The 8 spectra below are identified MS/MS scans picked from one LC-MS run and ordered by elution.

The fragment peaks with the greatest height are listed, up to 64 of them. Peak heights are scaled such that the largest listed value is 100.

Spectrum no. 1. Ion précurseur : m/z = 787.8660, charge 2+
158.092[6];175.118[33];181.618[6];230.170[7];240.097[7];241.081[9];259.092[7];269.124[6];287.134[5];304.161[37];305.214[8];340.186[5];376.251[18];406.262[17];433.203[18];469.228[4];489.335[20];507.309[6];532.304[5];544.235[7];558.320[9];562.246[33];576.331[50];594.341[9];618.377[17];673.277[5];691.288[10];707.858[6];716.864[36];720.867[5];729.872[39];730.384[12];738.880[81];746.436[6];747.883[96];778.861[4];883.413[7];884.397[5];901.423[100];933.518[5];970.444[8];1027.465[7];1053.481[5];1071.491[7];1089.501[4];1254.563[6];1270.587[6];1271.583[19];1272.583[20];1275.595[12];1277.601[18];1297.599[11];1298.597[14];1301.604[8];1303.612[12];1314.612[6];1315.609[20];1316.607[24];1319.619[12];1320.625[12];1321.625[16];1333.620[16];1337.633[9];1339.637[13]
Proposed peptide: [+304.2071]-TTS[+79.9663]PLEEEER
Confidence: 99%
Order not fixed by the main ion series: P4-L5
Fragment ions:
158.092[6] y(1)-17;175.118[33] y(1);181.618[6] ?;230.170[7] ?;240.097[7] ?;241.081[9] EE-18 internal;259.092[7] EE internal;269.124[6] ?;287.134[5] y(2)-17;304.161[37] y(2);305.214[8] whole tag;340.186[5] PLE internal;376.251[18] ?;406.262[17] b(1);433.203[18] y(3);469.228[4] PLEE internal;489.335[20] ?;507.309[6] b(2);532.304[5] ?;544.235[7] y(4)-18;558.320[9] ?;562.246[33] y(4);576.331[50] b(3)-98;594.341[9] ?;618.377[17] ?;673.277[5] y(5)-18;691.288[10] y(5);707.858[6] ?;716.864[36] ?;720.867[5] ?;729.872[39] ?;730.384[12] ?;738.880[81] precursor-98^2;746.436[6] ?;747.883[96] ?;778.861[4] precursor-18^2;883.413[7] y(7)-18;884.397[5] y(7)-17;901.423[100] y(7);933.518[5] ?;970.444[8] y(8)-98;1027.465[7] ?;1053.481[5] ?;1071.491[7] y(9)-98;1089.501[4] ?;1254.563[6] ?;1270.587[6] ?;1271.583[19] ?;1272.583[20] ?;1275.595[12] ?;1277.601[18] ?;1297.599[11] ?;1298.597[14] ?;1301.604[8] ?;1303.612[12] ?;1314.612[6] ?;1315.609[20] ?;1316.607[24] ?;1319.619[12] ?;1320.625[12] ?;1321.625[16] ?;1333.620[16] ?;1337.633[9] ?;1339.637[13] ?

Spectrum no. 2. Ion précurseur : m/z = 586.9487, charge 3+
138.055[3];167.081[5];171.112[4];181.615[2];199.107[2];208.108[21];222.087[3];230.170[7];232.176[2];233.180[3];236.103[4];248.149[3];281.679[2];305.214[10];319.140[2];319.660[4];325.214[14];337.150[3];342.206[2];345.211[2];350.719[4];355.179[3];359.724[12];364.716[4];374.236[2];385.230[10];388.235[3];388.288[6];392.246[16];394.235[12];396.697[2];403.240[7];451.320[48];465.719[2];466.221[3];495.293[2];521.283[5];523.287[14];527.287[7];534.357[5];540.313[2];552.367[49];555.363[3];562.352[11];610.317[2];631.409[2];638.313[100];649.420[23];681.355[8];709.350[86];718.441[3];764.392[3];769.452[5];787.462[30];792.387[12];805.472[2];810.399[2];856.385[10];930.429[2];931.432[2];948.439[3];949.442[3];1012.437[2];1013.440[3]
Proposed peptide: [+304.2071]-SMDAM[+15.9949]SS[+79.9663]PTK[+304.2071]
Confidence: 95%
Order not fixed by the main ion series: S6-S7
Fragment ions:
138.055[3] ?;167.081[5] ?;171.112[4] PT-28 internal;181.615[2] ?;199.107[2] PT internal;208.108[21] ?;222.087[3] ?;230.170[7] ?;232.176[2] ?;233.180[3] ?;236.103[4] ?;248.149[3] ?;281.679[2] ?;305.214[10] whole tag;319.140[2] ?;319.660[4] ?;325.214[14] y(3)^2;337.150[3] ?;342.206[2] ?;345.211[2] ?;350.719[4] ?;355.179[3] ?;359.724[12] y(4)-98^2;364.716[4] ?;374.236[2] ?;385.230[10] ?;388.235[3] ?;388.288[6] ?;392.246[16] b(1);394.235[12] ?;396.697[2] ?;403.240[7] y(5)-98^2;451.320[48] y(1);465.719[2] ?;466.221[3] ?;495.293[2] a(2);521.283[5] ?;523.287[14] b(2);527.287[7] ?;534.357[5] y(2)-18;540.313[2] ?;552.367[49] y(2);555.363[3] ?;562.352[11] ?;610.317[2] a(3);631.409[2] y(3)-18;638.313[100] b(3);649.420[23] y(3);681.355[8] a(4);709.350[86] b(4);718.441[3] y(4)-98;764.392[3] ?;769.452[5] ?;787.462[30] ?;792.387[12] b(5)-64;805.472[2] y(5)-98;810.399[2] ?;856.385[10] b(5);930.429[2] ?;931.432[2] ?;948.439[3] ?;949.442[3] ?;1012.437[2] b(7)-98;1013.440[3] ?

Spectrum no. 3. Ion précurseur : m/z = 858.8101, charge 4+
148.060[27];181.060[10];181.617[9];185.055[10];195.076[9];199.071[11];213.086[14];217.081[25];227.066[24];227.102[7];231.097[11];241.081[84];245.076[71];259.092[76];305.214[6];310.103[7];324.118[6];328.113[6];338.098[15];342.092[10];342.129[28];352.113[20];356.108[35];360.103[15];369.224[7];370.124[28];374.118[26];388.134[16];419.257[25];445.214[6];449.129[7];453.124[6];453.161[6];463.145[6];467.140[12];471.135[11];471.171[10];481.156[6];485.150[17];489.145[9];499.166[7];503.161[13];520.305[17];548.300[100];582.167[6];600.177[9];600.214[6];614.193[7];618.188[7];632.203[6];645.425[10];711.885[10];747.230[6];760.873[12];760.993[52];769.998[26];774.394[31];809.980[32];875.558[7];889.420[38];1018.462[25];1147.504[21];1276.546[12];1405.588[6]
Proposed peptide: [+304.2071]-NEPEDEEEEEEEEDEDEEEEDEDEE
Confidence: 90%
Order not fixed by the main ion series: P3-E4, E10-E24
Fragment ions:
148.060[27] y(1);181.060[10] ?;181.617[9] ?;185.055[10] ?;195.076[9] ?;199.071[11] ?;213.086[14] ?;217.081[25] ?;227.066[24] ?;227.102[7] ?;231.097[11] ?;241.081[84] ?;245.076[71] ?;259.092[76] y(2)-18;305.214[6] whole tag;310.103[7] ?;324.118[6] PED-18 internal;328.113[6] ?;338.098[15] ?;342.092[10] DED-18 internal;342.129[28] PED internal;352.113[20] ?;356.108[35] ?;360.103[15] DED internal;369.224[7] ?;370.124[28] EEE-18 internal;374.118[26] y(3)-18;388.134[16] EEE internal;419.257[25] b(1);445.214[6] ?;449.129[7] ?;453.124[6] ?;453.161[6] ?;463.145[6] ?;467.140[12] ?;471.135[11] ?;471.171[10] EPED internal;481.156[6] ?;485.150[17] ?;489.145[9] EDED internal;499.166[7] ?;503.161[13] y(4)-18;520.305[17] a(2);548.300[100] b(2);582.167[6] ?;600.177[9] ?;600.214[6] PEDEE internal;614.193[7] ?;618.188[7] y(5)-18;632.203[6] ?;645.425[10] ?;711.885[10] ?;747.230[6] y(6)-18;760.873[12] ?;760.993[52] ?;769.998[26] ?;774.394[31] b(4);809.980[32] ?;875.558[7] ?;889.420[38] b(5);1018.462[25] b(6);1147.504[21] b(7);1276.546[12] b(8);1405.588[6] b(9)

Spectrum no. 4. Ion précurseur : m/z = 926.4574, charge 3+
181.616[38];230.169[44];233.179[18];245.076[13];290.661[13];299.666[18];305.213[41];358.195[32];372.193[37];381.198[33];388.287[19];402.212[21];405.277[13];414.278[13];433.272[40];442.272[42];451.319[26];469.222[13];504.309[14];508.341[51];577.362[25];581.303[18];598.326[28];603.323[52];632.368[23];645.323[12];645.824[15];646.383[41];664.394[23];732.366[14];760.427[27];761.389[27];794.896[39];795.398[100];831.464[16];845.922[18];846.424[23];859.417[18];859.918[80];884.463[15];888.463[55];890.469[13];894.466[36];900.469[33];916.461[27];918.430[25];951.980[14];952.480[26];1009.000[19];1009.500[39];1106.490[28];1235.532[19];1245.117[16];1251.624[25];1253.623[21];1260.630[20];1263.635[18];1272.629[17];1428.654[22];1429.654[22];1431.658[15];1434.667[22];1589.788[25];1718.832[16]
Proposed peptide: [+304.2071]-QAQQERDELADEIANSS[+79.9663]GK[+304.2071]
Confidence: 90%
Competing matches: [+304.2071]-QAQQERDELADEIANS[+79.9663]SGK[+304.2071], 5%
Positional isomers that this scan does not fully resolve.
Order not fixed by the main ion series: E5-E8, L9-D11, I13-S17
Fragment ions (top candidate):
181.616[38] ?;230.169[44] ?;233.179[18] ?;245.076[13] ?;290.661[13] ?;299.666[18] ?;305.213[41] whole tag;358.195[32] ?;372.193[37] ?;381.198[33] ?;388.287[19] ?;402.212[21] ?;405.277[13] a(1);414.278[13] ?;433.272[40] b(1);442.272[42] ?;451.319[26] y(1);469.222[13] ?;504.309[14] b(2);508.341[51] y(2);577.362[25] y(3)-98;581.303[18] ?;598.326[28] ?;603.323[52] ?;632.368[23] b(3);645.323[12] b(8)^2;645.824[15] b(8)^2+i;646.383[41] ?;664.394[23] y(4)-98;732.366[14] ?;760.427[27] b(4);761.389[27] ?;794.896[39] b(11)^2;795.398[100] ?;831.464[16] ?;845.922[18] ?;846.424[23] ?;859.417[18] b(12)^2;859.918[80] ?;884.463[15] ?;888.463[55] ?;890.469[13] ?;894.466[36] ?;900.469[33] ?;916.461[27] ?;918.430[25] ?;951.980[14] ?;952.480[26] ?;1009.000[19] ?;1009.500[39] ?;1106.490[28] ?;1235.532[19] ?;1245.117[16] ?;1251.624[25] ?;1253.623[21] ?;1260.630[20] ?;1263.635[18] ?;1272.629[17] ?;1428.654[22] ?;1429.654[22] ?;1431.658[15] ?;1434.667[22] ?;1589.788[25] ?;1718.832[16] ?

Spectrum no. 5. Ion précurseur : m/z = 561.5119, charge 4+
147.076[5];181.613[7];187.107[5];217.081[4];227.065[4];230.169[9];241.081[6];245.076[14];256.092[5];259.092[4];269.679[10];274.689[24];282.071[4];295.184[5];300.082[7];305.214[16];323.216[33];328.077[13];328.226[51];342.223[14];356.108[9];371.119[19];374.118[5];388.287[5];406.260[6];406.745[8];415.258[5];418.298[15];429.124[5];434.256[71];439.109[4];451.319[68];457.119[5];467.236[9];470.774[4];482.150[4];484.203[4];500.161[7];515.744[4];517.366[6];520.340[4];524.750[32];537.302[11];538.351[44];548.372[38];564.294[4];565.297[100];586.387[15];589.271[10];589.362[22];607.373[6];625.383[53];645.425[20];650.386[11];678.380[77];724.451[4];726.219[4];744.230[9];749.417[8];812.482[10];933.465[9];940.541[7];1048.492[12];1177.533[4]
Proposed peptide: [+304.2071]-EMLAS[+79.9663]DDEEDVSSK[+304.2071]
Confidence: 99%
Order not fixed by the main ion series: S5-D10
Fragment ions:
147.076[5] ?;181.613[7] ?;187.107[5] VS internal;217.081[4] DE-28 internal;227.065[4] DE-18 internal;230.169[9] ?;241.081[6] EE-18 internal;245.076[14] DE internal;256.092[5] ?;259.092[4] EE internal;269.679[10] y(2)^2;274.689[24] ?;282.071[4] ?;295.184[5] ?;300.082[7] ?;305.214[16] whole tag;323.216[33] ?;328.077[13] ?;328.226[51] ?;342.223[14] ?;356.108[9] DEE-18 internal;371.119[19] ?;374.118[5] DEE internal;388.287[5] ?;406.260[6] a(1);406.745[8] ?;415.258[5] ?;418.298[15] ?;429.124[5] ?;434.256[71] b(1);439.109[4] ?;451.319[68] y(1);457.119[5] ?;467.236[9] ?;470.774[4] ?;482.150[4] ?;484.203[4] ?;500.161[7] ?;515.744[4] ?;517.366[6] ?;520.340[4] y(2)-18;524.750[32] ?;537.302[11] a(2);538.351[44] y(2);548.372[38] ?;564.294[4] ?;565.297[100] b(2);586.387[15] ?;589.271[10] ?;589.362[22] ?;607.373[6] y(3)-18;625.383[53] y(3);645.425[20] ?;650.386[11] a(3);678.380[77] b(3);724.451[4] y(4);726.219[4] ?;744.230[9] ?;749.417[8] b(4);812.482[10] ?;933.465[9] b(6)-98;940.541[7] ?;1048.492[12] b(7)-98;1177.533[4] b(8)-98

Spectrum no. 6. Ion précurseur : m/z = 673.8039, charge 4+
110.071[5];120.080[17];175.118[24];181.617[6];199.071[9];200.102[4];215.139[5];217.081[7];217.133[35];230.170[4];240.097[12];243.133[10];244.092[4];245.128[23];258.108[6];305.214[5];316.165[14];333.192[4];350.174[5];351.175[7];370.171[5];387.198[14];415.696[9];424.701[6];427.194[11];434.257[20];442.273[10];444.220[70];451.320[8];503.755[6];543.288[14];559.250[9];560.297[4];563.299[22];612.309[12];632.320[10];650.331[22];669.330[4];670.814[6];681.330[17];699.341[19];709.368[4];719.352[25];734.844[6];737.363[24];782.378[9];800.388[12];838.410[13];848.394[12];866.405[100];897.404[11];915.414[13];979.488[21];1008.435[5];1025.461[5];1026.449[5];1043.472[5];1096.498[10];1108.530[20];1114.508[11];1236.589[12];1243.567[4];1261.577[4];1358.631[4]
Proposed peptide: [+304.2071]-EESSELEQPFAQDTSS[+79.9663]VGPDR
Confidence: 95%
Order not fixed by the main ion series: P9-S16, P19-D20
Fragment ions:
110.071[5] ?;120.080[17] immonium F;175.118[24] y(1);181.617[6] ?;199.071[9] ES-18 internal;200.102[4] AQ internal;215.139[5] EL-28 internal;217.081[7] ES internal;217.133[35] PF-28 internal;230.170[4] ?;240.097[12] EQ-18 internal;243.133[10] EL internal;244.092[4] QD internal;245.128[23] PF internal;258.108[6] EQ internal;305.214[5] whole tag;316.165[14] PFA internal;333.192[4] ?;350.174[5] y(7)-98^2;351.175[7] ?;370.171[5] y(3)-17;387.198[14] y(3);415.696[9] ?;424.701[6] ?;427.194[11] y(4)-17;434.257[20] b(1);442.273[10] ?;444.220[70] y(4);451.320[8] ?;503.755[6] ?;543.288[14] y(5);559.250[9] PFAQD internal;560.297[4] ?;563.299[22] b(2);612.309[12] y(6)-98;632.320[10] b(3)-18;650.331[22] b(3);669.330[4] ?;670.814[6] ?;681.330[17] ?;699.341[19] y(7)-98;709.368[4] a(4);719.352[25] b(4)-18;734.844[6] ?;737.363[24] b(4);782.378[9] ?;800.388[12] y(8)-98;838.410[13] a(5);848.394[12] b(5)-18;866.405[100] b(5);897.404[11] ?;915.414[13] y(9)-98;979.488[21] b(6);1008.435[5] ?;1025.461[5] ?;1026.449[5] ?;1043.472[5] y(10)-98;1096.498[10] ?;1108.530[20] b(7);1114.508[11] y(11)-98;1236.589[12] b(8);1243.567[4] ?;1261.577[4] y(12)-98;1358.631[4] y(13)-98

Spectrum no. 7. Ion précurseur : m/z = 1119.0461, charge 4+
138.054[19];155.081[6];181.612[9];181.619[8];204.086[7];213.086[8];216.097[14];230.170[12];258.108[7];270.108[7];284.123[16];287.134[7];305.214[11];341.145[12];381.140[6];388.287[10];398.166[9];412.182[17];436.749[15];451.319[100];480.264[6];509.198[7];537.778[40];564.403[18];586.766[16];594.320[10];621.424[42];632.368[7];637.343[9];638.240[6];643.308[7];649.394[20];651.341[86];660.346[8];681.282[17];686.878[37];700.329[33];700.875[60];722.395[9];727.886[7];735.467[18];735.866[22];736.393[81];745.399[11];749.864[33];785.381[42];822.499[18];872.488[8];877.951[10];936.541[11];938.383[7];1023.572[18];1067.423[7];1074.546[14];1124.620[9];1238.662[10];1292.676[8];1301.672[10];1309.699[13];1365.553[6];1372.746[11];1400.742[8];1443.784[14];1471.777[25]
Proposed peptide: [+304.2071]-STRPGS[+79.9663]SDINVAPGEQGPDQEETNTLVANTSNSNGLK[+304.2071]
Confidence: 90%
Order not fixed by the main ion series: S1-R3, P4-D8, P13-V27
Fragment ions:
138.054[19] ?;155.081[6] PG internal;181.612[9] ?;181.619[8] ?;204.086[7] ?;213.086[8] PD internal;216.097[14] TN internal;230.170[12] ?;258.108[7] EQ internal;270.108[7] GPD internal;284.123[16] PGE internal;287.134[7] ANT internal;305.214[11] whole tag;341.145[12] PDQ internal;381.140[6] ?;388.287[10] ?;398.166[9] QGPD internal;412.182[17] PGEQ internal;436.749[15] b(6)-98^2;451.319[100] y(1);480.264[6] b(7)-98^2;509.198[7] ?;537.778[40] b(8)-98^2;564.403[18] y(2);586.766[16] b(8)^2;594.320[10] b(9)-98^2;621.424[42] y(3);632.368[7] b(3)-17;637.343[9] ?;638.240[6] ?;643.308[7] b(9)^2;649.394[20] b(3);651.341[86] b(10)-98^2;660.346[8] ?;681.282[17] ?;686.878[37] ?;700.329[33] b(10)^2;700.875[60] b(11)-98^2;722.395[9] ?;727.886[7] ?;735.467[18] y(4);735.866[22] ?;736.393[81] b(12)-98^2;745.399[11] ?;749.864[33] b(11)^2;785.381[42] b(12)^2;822.499[18] y(5);872.488[8] b(6)-98;877.951[10] b(15)-98^2;936.541[11] y(6);938.383[7] ?;1023.572[18] y(7);1067.423[7] ?;1074.546[14] b(8)-98;1124.620[9] y(8);1238.662[10] y(9);1292.676[8] y(10)-17;1301.672[10] b(10)-98;1309.699[13] y(10);1365.553[6] ?;1372.746[11] ?;1400.742[8] b(11)-98;1443.784[14] ?;1471.777[25] b(12)-98

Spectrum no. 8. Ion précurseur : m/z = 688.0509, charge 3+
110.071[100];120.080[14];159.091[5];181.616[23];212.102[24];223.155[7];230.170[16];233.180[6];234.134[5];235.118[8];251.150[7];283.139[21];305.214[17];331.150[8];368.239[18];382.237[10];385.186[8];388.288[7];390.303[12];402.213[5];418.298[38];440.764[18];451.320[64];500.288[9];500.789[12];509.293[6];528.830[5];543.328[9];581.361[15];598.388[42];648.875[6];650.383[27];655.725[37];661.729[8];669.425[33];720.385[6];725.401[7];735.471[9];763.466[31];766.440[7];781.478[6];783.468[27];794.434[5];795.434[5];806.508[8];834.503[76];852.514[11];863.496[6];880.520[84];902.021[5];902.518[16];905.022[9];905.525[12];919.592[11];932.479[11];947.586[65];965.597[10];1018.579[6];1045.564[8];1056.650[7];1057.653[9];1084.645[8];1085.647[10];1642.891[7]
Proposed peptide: [+304.2071]-LYS[+79.9663]LALHPNAFK[+304.2071]
Confidence: 99%
Order not fixed by the main ion series: S3-A5
Fragment ions:
110.071[100] immonium H;120.080[14] immonium F;159.091[5] ?;181.616[23] ?;212.102[24] PN internal;223.155[7] LH-28 internal;230.170[16] ?;233.180[6] ?;234.134[5] ?;235.118[8] HP internal;251.150[7] LH internal;283.139[21] PNA internal;305.214[17] whole tag;331.150[8] ?;368.239[18] ?;382.237[10] ?;385.186[8] ?;388.288[7] ?;390.303[12] a(1);402.213[5] ?;418.298[38] b(1);440.764[18] y(5)^2;451.320[64] y(1);500.288[9] ?;500.789[12] ?;509.293[6] y(6)^2;528.830[5] ?;543.328[9] ?;581.361[15] b(2);598.388[42] y(2);648.875[6] ?;650.383[27] b(3)-98;655.725[37] ?;661.729[8] ?;669.425[33] y(3);720.385[6] ?;725.401[7] ?;735.471[9] ?;763.466[31] b(4)-98;766.440[7] y(4)-17;781.478[6] ?;783.468[27] y(4);794.434[5] ?;795.434[5] ?;806.508[8] ?;834.503[76] b(5)-98;852.514[11] ?;863.496[6] y(5)-17;880.520[84] y(5);902.021[5] ?;902.518[16] ?;905.022[9] ?;905.525[12] ?;919.592[11] ?;932.479[11] b(5);947.586[65] b(6)-98;965.597[10] ?;1018.579[6] ?;1045.564[8] b(6);1056.650[7] ?;1057.653[9] ?;1084.645[8] b(7)-98;1085.647[10] b(7)-98+i;1642.891[7] ?

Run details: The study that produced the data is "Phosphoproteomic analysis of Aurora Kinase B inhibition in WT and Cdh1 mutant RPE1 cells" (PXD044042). The analysed material came from Homo sapiens. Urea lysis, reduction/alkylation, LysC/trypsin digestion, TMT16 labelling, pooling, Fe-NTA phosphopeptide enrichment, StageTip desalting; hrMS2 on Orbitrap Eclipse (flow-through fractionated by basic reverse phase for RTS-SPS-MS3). Conditions of this sample: strain: RPE1; material: cells; tmt mix: wild type and Cdh1 mutant, barasertib and untreated. Protein cleavage by trypsin. Note that the data were acquired on Orbitrap Eclipse with HCD fragmentation.